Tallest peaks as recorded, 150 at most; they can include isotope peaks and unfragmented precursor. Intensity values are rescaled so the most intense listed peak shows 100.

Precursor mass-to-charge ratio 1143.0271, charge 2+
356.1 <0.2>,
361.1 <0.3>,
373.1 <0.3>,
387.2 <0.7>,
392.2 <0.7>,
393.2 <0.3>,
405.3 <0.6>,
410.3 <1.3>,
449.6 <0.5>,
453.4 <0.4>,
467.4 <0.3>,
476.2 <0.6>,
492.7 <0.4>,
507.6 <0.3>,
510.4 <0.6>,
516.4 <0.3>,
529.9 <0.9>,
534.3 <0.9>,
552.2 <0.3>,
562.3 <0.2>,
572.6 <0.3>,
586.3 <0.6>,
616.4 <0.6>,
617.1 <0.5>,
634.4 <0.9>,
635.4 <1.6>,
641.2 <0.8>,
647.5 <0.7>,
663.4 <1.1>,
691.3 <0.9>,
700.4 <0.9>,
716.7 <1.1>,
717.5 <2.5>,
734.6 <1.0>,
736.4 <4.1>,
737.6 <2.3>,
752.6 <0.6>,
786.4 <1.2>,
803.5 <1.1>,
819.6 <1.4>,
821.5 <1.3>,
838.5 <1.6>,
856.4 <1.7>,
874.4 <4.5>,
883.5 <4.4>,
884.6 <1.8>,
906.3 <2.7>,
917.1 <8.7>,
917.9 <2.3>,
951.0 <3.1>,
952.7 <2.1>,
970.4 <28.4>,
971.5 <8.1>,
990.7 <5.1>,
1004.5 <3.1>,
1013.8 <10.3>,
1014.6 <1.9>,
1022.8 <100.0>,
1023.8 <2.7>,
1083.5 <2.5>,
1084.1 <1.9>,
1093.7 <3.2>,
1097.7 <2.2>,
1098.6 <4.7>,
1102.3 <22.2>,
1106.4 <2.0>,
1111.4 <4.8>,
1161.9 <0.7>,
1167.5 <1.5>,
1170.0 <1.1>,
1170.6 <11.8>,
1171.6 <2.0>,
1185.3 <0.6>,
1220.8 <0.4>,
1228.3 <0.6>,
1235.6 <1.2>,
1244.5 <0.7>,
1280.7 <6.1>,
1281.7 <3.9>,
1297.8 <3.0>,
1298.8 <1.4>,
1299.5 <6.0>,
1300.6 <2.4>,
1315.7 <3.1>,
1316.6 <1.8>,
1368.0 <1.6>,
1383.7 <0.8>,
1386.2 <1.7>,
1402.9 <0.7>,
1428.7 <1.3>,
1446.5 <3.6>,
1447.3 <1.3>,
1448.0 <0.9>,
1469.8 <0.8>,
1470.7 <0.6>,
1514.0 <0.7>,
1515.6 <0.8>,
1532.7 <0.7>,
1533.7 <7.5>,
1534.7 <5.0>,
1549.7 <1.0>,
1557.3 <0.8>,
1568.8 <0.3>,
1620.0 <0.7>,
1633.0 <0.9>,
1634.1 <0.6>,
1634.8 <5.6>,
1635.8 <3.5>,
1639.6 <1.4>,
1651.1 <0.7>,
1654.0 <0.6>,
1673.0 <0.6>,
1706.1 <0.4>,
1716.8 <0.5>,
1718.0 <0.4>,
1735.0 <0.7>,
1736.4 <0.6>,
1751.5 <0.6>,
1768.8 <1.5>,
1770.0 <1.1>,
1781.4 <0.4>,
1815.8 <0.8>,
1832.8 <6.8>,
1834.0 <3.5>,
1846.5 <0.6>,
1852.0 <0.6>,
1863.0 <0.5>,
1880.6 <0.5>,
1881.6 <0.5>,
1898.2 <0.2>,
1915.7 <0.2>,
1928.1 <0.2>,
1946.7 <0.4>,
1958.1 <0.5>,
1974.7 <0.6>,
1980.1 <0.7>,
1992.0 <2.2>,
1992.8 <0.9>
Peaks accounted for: 736.4 [y(6)]; 883.5 [y(7)]; 970.4 [y(8)]; 1083.5 [y(9)]; 1170.6 [y(10)]; 1299.5 [y(11)]; 1446.5 [y(12)]; 1533.7 [y(13)]; 1634.8 [y(14)]; 1832.8 [y(16)]; 917.1 [y(16)++]; 1022.8 [y(18)++]; 1315.7 [b(12)]; 1013.8 [y(18)-H2O++]; 1097.7 [b(10)-H2O]; 1098.6 [b(10)-NH3]; 1297.8 [b(12)-H2O]; 1992.0 [b(18)-H2O]; 884.6 [y(7) isotope]; 971.5 [y(8) isotope]; 1171.6 [y(10) isotope]; 1298.8 [b(12)-H2O isotope]; 1300.6 [y(11) isotope]; 1316.6 [b(12) isotope]; 1447.3 [y(12) isotope]; 1534.7 [y(13) isotope]; 1635.8 [y(14) isotope]; 1834.0 [y(16) isotope]; 1992.8 [b(18)-H2O isotope]
Plausible peptides:
1. QIPNPTTSFESISM(+15.99)TTEEEK (almost certain, 99%)
Chemical formula: C96H153N23O39S
Calculated monoisotopic mass: 2284.0417 Da
Precursor mass error: -0.9 ppm
Explained intensity: 63%
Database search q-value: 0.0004
Protein: Replication initiation factor RepA (repA, Q84BM6)
Residues: 250-269
Species: Bacillus subtilis

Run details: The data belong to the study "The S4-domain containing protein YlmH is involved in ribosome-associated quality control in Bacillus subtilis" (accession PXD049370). The sample was prepared from Bacillus subtilis subsp. subtilis str. 168. The study looks for new ribosome rescue factors in Bacillus subtilis and identifies YlmH as a ribosome-associated quality control factor. Proteomics of anti-FLAG pull-downs (YlmH-FLAG, other tagged proteins and an untagged control) confirmed that YlmH co-purifies with 50S ribosomal subunit proteins. Sample conditions: strain: 168; material: cells; medium: LB; extract: anti-FLAG affinity pull-down, in-gel tryptic digest. Protein cleavage by trypsin. What were the spectra measured on? Q Exactive Plus. The fragment scans are low resolution (about ±0.5 m/z).